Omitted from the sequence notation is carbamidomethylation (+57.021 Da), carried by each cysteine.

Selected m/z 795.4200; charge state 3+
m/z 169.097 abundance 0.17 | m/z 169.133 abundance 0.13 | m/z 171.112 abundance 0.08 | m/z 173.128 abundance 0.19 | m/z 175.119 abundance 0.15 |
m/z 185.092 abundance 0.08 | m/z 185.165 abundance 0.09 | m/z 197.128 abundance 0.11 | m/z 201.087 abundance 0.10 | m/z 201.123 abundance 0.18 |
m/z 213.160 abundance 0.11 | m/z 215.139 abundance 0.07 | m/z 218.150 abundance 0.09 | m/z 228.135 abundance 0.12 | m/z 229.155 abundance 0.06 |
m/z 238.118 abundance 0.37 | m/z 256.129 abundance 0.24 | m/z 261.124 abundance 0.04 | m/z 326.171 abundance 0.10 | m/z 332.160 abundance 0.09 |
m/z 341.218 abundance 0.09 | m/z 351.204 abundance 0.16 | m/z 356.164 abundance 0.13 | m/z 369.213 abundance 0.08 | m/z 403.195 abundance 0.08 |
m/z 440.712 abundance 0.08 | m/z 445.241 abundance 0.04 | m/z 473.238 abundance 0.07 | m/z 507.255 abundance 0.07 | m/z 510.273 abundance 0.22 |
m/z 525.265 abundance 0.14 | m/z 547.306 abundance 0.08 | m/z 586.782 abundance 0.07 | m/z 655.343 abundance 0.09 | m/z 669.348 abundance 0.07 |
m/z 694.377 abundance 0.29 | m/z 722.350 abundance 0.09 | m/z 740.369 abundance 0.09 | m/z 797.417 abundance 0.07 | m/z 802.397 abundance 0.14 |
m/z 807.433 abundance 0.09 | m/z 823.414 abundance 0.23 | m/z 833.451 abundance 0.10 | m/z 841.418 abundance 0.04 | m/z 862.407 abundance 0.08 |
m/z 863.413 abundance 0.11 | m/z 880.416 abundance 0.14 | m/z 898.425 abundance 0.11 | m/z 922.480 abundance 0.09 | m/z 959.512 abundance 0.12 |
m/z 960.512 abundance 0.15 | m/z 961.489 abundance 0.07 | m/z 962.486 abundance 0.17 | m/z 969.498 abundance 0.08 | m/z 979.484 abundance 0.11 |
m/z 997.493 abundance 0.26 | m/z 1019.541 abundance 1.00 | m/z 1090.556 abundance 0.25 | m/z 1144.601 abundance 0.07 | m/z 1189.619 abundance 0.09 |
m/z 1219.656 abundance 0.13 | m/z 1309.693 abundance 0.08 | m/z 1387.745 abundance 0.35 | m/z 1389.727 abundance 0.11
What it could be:
* [+42.0106]-ASGPGLNTTGVPASLPVEFTIDAK [confident]
Mods: acetylation on the N-terminus; Theoretical neutral mass: 2383.2271 Da; Precursor mass error: +4.6 ppm; Explained intensity: 61%; Taxon: Homo sapiens; Measured neutral mass: 2383.238 Da; Order not shown by the fragments: A1-S2, G3-L6, N7-G10, P12-A13, S14-L15, T20-D22, A23-K24
Peak assignments: y9 at 1019.541, int PAS-H2O at 238.118, y13 at 1387.745, y6 at 694.377, b11 at 997.493, int PAS at 256.129, y7 at 823.414, y9++ at 510.273, y2-NH3 at 201.123, int PA at 169.097, b6 at 525.265, b10-H2O at 880.416, y11 at 1219.656, int VP-CO at 169.133, int LN at 228.135, int VP at 197.128, b10 at 898.425, b11-H2O at 979.484, b2 at 201.087, int PVE at 326.171, y2 at 218.150, y8 at 922.480, b8-H2O at 722.350, int GL at 171.112, int PASL at 369.213, y5 at 547.306, a11 at 969.498, b6-H2O at 507.255, int TI at 215.139, int PVEF at 473.238

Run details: The biological material was derived from Homo sapiens. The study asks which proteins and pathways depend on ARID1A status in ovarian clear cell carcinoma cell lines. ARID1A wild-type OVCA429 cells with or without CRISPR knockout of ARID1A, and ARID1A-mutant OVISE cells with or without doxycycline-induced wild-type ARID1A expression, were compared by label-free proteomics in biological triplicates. Protein cleavage by trypsin. Fragmentation: HCD.